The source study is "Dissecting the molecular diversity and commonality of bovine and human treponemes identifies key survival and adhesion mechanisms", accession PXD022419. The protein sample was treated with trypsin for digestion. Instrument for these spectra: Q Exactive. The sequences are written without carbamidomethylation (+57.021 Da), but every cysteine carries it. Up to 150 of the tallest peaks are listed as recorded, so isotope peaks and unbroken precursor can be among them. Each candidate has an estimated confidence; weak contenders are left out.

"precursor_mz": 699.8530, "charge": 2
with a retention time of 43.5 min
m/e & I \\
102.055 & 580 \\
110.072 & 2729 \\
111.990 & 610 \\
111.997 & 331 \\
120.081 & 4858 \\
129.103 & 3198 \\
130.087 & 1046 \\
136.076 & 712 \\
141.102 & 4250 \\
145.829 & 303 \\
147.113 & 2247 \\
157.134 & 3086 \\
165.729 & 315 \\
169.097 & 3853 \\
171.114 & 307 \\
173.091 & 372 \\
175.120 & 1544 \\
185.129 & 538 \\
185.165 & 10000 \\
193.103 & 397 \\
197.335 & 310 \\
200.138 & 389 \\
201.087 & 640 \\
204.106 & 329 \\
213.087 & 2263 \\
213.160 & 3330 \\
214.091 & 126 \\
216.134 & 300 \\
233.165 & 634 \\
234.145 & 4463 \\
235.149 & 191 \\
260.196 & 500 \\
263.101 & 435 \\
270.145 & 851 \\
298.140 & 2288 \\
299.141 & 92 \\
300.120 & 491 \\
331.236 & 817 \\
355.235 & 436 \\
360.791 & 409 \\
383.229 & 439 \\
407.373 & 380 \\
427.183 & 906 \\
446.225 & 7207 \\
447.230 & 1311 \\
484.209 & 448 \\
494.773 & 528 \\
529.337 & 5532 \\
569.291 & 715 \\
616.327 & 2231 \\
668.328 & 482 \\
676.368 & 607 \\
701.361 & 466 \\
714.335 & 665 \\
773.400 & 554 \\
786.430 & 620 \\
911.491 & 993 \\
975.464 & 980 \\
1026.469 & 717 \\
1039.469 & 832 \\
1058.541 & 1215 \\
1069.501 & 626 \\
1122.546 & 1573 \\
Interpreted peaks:
120.081 → immonium F
129.103 → y1-H2O
130.087 → y1-NH3
147.113 → y1
185.165 → a2
213.160 → b2
260.196 → y2
270.145 → int. PTA
331.236 → y3
383.229 → int. PTAL
529.337 → y5
676.368 → y6
1039.469 → y9
1122.546 → y10-CH4SO
Hits:
1) VIFDM(ox)TM(ox)PTALK - very strong
PTMs: oxidation on M5 and oxidation on M7 | Theoretical neutral mass: 1397.6935 Da | Precursor mass error: -1.4 ppm | Explained intensity: 40% | Measured neutral mass: 1397.691 Da | Residues whose order the peaks leave open: V1-I2, D4-T6, P8-T9